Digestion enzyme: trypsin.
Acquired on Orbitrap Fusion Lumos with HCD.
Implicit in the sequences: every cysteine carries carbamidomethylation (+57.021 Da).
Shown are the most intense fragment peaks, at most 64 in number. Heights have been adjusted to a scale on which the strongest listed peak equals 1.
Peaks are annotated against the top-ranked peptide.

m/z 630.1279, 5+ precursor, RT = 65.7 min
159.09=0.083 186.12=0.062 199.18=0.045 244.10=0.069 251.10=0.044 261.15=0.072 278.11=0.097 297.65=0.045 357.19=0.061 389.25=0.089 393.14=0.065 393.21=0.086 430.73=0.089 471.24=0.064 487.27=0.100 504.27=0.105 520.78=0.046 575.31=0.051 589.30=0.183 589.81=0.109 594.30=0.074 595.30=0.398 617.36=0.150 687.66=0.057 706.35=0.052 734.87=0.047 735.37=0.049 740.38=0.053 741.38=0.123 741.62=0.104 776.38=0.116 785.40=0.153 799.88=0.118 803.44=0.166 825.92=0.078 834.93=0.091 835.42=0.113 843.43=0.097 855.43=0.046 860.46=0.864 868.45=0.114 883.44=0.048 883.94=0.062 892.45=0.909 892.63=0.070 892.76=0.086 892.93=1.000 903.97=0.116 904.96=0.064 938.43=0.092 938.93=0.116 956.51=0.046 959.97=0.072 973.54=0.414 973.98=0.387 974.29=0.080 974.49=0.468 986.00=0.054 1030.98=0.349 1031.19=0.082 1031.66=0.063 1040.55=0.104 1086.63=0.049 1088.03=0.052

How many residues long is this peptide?
The peptide has 28 residues.

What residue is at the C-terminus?
K = lysine.

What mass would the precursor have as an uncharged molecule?
The calculation (m/z − 1.00728) × 5 returns 3145.603 Da.

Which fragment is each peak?
159.09	W immonium
186.12	b2
244.10	int(GW)
261.15	y2
278.11	int(YN)
297.65	b6(2+)
357.19	int(IGW)
389.25	y3
393.14	int(DYN)
393.21	b11(3+)
430.73	y7(2+)
471.24	b9(2+)
487.27	y8(2+)
504.27	y4
520.78	b10(2+)
589.30	b11(2+)
594.30	b6
595.30	b17(3+)
617.36	y5
687.66	b19(3+)
706.35	b13(2+)
734.87	b14(2+)
735.37	b14(2+) isotope
741.38	b7
776.38	b15-H2O(2+)
785.40	b15(2+)
803.44	y6
825.92	b16-H2O(2+)
834.93	b16(2+)
843.43	y7-NH3
860.46	y7
868.45	y15(2+)
883.44	b17-H2O(2+)
883.94	b17-NH3(2+)
892.45	b17(2+)
903.97	y16(2+)
956.51	y8-NH3
973.54	y8
973.98	b18(2+)
1030.98	b19(2+)
1040.55	b10
1086.63	y9

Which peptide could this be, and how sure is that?
  GKAEAHFSLVHYAGTVDYNIIGWLDKNK - 99%

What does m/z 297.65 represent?
The annotation at m/z 297.65 is b6(2+), which stands for the first 6 residues (GKAEAH), charge 2+.

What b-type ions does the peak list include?
b2, b6, b7, b9, b10, b11, b13, b14, b15, b16, b17, b18 and b19.